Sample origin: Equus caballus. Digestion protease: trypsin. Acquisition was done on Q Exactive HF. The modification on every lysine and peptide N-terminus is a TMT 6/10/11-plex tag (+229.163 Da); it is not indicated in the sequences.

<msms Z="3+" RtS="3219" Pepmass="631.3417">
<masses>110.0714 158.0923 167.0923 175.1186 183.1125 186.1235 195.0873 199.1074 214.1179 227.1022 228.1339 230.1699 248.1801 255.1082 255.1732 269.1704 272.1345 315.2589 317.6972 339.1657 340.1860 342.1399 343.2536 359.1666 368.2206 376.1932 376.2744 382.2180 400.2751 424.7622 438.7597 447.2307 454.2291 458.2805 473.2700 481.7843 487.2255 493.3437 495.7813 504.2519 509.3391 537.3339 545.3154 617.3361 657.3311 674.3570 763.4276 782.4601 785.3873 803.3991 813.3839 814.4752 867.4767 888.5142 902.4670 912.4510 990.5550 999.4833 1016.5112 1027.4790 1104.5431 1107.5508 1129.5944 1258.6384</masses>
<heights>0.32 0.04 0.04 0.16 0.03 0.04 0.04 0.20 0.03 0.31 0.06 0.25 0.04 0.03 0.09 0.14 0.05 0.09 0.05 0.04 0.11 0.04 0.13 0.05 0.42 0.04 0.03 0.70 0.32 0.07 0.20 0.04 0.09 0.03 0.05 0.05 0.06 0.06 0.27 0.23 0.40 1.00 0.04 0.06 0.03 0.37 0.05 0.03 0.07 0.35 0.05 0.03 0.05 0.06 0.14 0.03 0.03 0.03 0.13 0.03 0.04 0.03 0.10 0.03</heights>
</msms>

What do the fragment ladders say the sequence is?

The neutral mass is 1891.003 Da for the 3+ precursor at m/z 631.3417.

In the y series, reading runs from the C-terminus and begins at water plus a proton (19.018):
y1 175.1186: +156.1008 = R
y3 376.1932: +201.0746 = perhaps N + S (order unknown)
y4 447.2307: +71.0375 = A
y5 504.2519: +57.0212 = G
y6 617.3361: +113.0842 = L/I
y7 674.3570: +57.0209 = G
y8 803.3991: +129.0421 = E
y9 902.4670: +99.0679 = V
y10 1016.5112: +114.0442 = N
y11 1129.5944: +113.0832 = L/I
y12 1258.6384: +129.0440 = E
Taking the last y ion from MH+ leaves 633.37 = a stretch that the mass alone does not identify

The b ladder begins at 1.007 (a proton) and is read from the N-terminus:
b1 343.2536: +342.2463 = L/I with the terminal +229.16
b2 400.2751: +57.0215 = G
b3 537.3339: +137.0588 = H
b5 763.4276: +226.0937 = perhaps E + P (order unknown)
b7 990.5550: +227.1274 = perhaps A + R, or L/I + N, or Q + V (order unknown)

From b 537.3339, y 1258.6384 and the neutral mass: 97.05 = P

What the steps support is LGHPELNVEGLGA{201.0746}R; they leave the rest open. I and L are not distinguished.

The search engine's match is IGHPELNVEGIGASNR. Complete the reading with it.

SN weighs 201.075, for the gap of 201.0746.
Calculated mass 1891.011 Da; observed 1891.003 Da.

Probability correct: 99%
Fragment annotation: [(537.3339, "b3"), (382.2180, "b5++"), (509.3391, "a3"), (674.3570, "y7"), (803.3991, "y8"), (400.2751, "b2"), (110.0714, "imm. H"), (227.1022, "internal PE"), (495.7813, "b7++"), (230.1699, "tag ion"), (504.2519, "y5"), (199.1074, "internal PE-CO"), (438.7597, "b6++"), (175.1186, "y1"), (269.1704, "b3++"), (902.4670, "y9"), (1016.5112, "y10"), (343.2536, "b1"), (340.1860, "internal PEL"), (1129.5944, "y11"), (315.2589, "a1"), (454.2291, "internal PELN"), (785.3873, "y8-H2O"), (228.1339, "internal LN"), (487.2255, "y5-NH3"), (617.3361, "y6"), (763.4276, "b5"), (272.1345, "y2-NH3"), (359.1666, "y3-NH3"), (317.6972, "b4++"), (158.0923, "y1-NH3"), (447.2307, "y4"), (376.1932, "y3"), (186.1235, "internal NV-CO"), (195.0873, "internal GH"), (167.0923, "internal GH-CO"), (545.3154, "b8++"), (999.4833, "y10-NH3"), (657.3311, "y7-NH3"), (1258.6384, "y12"), (990.5550, "b7"), (214.1179, "internal NV")]